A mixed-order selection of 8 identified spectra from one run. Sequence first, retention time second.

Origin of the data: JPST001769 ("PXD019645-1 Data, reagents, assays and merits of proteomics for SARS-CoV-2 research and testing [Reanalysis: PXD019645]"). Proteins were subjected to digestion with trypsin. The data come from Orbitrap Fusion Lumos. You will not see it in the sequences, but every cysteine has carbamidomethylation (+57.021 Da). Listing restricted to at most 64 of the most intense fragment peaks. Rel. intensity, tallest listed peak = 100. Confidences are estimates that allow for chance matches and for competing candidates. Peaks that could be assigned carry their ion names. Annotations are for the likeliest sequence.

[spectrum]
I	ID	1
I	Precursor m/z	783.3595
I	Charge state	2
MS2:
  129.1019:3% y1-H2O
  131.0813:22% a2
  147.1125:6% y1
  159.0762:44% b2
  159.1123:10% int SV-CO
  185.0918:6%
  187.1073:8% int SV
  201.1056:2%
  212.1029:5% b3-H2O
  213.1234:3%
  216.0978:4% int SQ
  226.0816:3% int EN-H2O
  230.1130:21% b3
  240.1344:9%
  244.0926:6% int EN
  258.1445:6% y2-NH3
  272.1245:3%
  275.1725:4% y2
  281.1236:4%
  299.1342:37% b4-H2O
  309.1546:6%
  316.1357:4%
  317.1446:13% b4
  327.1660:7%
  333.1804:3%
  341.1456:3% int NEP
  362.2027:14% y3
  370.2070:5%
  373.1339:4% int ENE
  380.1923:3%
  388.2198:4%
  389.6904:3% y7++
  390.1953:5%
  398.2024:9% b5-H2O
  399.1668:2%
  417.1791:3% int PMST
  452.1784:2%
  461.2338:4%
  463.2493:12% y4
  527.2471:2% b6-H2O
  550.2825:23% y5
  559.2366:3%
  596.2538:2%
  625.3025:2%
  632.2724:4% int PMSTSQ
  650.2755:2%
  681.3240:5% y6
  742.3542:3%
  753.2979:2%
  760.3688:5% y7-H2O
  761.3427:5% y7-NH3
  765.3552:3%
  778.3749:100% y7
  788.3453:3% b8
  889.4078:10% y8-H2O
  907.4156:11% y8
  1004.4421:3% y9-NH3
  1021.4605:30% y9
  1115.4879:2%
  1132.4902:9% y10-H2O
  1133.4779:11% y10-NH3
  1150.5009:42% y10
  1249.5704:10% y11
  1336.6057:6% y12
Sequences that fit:
1) SAASVENEPMSTSQK - 99%
Retention time: 4.9 min

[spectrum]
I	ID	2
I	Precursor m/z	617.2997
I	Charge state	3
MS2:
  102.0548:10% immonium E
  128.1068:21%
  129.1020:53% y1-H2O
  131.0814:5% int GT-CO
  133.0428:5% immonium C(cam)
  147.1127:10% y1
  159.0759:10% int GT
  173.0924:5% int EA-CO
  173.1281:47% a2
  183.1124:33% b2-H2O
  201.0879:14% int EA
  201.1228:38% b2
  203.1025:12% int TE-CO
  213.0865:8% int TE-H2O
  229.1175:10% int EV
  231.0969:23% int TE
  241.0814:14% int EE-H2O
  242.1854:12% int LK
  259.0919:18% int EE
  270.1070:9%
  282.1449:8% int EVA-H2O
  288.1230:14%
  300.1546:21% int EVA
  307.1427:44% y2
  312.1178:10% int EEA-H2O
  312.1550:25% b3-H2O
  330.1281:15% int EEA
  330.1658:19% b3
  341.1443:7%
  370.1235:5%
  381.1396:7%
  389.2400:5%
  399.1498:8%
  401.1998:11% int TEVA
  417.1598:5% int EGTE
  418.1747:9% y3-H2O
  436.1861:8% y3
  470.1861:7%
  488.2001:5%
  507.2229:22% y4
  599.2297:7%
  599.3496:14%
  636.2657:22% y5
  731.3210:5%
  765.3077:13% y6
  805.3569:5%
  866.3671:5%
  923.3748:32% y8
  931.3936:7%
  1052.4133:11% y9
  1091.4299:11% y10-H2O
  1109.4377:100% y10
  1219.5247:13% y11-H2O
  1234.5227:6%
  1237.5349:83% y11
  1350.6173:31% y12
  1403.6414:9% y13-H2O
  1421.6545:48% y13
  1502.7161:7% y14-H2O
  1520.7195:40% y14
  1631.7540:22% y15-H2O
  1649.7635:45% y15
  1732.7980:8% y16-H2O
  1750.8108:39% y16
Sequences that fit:
1) VTEVALKGEGTEEAECK - 99%
Retention time: 5.5 min

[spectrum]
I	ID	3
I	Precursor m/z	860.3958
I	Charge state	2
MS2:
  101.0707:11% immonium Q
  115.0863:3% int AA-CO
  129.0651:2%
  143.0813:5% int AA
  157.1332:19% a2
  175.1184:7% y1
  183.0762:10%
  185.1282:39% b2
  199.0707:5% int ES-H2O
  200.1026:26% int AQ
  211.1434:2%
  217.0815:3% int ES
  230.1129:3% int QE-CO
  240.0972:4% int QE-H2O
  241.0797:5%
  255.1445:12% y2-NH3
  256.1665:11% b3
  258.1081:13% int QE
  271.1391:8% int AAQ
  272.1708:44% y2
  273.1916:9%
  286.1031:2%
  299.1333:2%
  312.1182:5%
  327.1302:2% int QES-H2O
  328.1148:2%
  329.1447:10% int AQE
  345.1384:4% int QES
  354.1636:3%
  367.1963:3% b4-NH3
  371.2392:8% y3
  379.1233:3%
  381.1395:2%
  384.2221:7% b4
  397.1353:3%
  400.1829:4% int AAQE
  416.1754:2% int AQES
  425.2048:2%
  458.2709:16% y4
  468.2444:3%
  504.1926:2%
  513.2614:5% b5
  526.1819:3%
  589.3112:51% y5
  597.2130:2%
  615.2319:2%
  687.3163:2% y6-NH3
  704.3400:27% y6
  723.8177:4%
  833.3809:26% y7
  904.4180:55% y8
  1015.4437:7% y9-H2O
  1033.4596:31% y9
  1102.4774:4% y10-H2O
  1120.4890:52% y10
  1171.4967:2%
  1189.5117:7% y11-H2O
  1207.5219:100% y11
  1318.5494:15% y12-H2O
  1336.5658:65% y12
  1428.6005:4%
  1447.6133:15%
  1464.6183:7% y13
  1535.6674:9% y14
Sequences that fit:
1) LAAQESSEAEDMSVPR - 99%
Retention time: 7.7 min

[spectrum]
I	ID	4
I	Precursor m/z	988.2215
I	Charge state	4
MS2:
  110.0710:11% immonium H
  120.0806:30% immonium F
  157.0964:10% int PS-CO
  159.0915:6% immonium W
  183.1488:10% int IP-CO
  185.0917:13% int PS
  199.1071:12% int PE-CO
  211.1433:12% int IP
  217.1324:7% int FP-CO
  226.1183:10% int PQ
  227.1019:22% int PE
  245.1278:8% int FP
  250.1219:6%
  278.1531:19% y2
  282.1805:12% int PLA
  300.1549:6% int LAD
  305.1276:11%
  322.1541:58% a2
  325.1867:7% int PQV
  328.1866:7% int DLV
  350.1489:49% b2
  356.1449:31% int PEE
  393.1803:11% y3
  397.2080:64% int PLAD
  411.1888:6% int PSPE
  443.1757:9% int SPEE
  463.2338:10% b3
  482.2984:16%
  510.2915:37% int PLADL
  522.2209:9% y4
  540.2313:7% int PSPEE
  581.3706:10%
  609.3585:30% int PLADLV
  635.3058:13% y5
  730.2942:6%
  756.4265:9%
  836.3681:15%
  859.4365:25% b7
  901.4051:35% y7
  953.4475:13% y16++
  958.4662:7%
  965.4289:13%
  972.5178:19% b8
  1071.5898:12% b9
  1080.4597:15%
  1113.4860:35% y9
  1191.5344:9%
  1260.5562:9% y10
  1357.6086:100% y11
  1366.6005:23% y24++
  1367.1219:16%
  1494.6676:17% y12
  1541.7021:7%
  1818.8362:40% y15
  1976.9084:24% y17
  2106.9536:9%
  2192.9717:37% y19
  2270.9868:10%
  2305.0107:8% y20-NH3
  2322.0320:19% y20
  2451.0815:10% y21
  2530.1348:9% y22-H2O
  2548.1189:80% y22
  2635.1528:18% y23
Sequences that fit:
1) WYIPLADLVFPSPEESEASPQVHPFPDHELEDMK - 99%
Retention time: 16.6 min

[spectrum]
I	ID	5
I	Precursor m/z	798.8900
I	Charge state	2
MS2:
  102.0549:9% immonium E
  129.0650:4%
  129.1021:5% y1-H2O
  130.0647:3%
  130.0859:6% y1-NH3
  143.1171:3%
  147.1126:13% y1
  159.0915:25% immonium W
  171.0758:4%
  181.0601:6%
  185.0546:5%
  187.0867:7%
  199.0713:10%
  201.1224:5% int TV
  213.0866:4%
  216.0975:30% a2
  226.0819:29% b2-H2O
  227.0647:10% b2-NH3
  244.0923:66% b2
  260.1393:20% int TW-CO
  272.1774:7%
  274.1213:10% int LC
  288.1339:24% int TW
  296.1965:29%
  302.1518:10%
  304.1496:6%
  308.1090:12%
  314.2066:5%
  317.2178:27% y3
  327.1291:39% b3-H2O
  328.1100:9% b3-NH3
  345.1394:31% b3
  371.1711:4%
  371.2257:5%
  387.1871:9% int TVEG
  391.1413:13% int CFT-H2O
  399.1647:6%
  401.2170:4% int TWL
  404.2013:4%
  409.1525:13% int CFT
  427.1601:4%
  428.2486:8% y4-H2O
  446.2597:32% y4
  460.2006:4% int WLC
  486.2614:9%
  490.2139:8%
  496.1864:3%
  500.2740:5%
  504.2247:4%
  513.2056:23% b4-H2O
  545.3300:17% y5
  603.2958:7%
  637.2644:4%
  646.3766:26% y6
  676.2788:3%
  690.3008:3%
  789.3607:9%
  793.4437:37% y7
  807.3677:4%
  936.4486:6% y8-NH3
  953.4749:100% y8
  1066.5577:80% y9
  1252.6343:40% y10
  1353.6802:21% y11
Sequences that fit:
1) NETWLCFTVEGIK - 99%
Retention time: 14.4 min

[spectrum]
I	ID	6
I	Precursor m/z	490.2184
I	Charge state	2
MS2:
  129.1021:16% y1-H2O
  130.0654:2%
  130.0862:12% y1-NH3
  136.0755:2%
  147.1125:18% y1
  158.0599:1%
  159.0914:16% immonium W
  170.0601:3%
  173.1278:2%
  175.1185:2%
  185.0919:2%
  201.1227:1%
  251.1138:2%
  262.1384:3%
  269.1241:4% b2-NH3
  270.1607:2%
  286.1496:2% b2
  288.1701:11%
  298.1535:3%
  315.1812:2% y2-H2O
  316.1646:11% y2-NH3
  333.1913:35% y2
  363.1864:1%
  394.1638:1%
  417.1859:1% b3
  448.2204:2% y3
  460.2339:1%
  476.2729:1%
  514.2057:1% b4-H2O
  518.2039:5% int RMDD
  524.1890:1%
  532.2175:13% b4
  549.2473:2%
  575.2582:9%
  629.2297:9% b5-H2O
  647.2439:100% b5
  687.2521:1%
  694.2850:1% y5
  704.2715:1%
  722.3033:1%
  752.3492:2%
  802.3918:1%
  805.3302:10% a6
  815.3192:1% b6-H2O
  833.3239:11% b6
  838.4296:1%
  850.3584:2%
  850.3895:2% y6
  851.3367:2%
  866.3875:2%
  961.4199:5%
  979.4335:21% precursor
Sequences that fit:
1) ERMDDWK - 99%
Retention time: 4.2 min

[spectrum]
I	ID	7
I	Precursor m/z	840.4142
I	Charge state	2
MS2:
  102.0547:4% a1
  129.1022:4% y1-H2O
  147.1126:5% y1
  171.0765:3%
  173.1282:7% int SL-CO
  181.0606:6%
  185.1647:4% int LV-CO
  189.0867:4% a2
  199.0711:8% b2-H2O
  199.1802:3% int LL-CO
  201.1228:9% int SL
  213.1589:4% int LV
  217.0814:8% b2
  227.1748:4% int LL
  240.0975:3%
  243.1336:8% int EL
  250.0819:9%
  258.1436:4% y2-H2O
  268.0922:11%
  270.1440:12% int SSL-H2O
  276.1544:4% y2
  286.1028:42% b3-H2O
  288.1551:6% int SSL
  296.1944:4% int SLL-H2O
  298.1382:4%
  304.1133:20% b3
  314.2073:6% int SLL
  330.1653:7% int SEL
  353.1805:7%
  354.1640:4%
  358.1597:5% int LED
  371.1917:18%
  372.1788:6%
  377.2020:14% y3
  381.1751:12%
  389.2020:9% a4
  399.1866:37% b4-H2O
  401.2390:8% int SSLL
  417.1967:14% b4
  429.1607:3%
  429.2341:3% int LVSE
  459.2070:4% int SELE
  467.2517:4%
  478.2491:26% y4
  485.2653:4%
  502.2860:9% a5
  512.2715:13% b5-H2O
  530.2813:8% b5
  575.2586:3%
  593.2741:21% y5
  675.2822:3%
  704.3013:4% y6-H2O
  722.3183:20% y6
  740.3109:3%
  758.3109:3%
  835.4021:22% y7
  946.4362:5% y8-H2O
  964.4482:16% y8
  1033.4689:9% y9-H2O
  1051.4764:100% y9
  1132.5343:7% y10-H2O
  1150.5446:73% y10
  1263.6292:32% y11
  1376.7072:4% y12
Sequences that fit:
1) ESSLLVSELEDTTEK - 99%
Retention time: 12.4 min

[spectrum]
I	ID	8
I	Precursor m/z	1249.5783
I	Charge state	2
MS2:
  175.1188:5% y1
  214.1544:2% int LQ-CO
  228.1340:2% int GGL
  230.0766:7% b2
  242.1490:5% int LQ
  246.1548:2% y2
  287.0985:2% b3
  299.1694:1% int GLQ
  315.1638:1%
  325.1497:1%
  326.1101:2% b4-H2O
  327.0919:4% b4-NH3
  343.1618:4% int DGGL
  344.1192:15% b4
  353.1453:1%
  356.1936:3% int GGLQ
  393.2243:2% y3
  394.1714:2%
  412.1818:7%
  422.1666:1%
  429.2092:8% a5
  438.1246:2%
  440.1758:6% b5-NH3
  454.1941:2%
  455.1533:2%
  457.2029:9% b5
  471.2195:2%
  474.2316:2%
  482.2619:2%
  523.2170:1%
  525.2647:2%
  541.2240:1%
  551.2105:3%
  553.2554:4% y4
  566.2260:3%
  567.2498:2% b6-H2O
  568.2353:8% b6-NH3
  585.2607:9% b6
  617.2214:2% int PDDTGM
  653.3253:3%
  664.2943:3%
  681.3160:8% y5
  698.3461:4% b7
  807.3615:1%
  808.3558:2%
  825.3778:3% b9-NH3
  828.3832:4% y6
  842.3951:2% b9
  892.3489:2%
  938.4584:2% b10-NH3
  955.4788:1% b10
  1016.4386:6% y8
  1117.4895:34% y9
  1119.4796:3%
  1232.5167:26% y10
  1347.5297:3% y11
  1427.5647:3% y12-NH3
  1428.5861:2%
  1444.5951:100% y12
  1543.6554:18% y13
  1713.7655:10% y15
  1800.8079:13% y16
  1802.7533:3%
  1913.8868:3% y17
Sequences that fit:
1) NDGGLQISGLVPDDTGMFQCFAR - 99%
Retention time: 16.3 min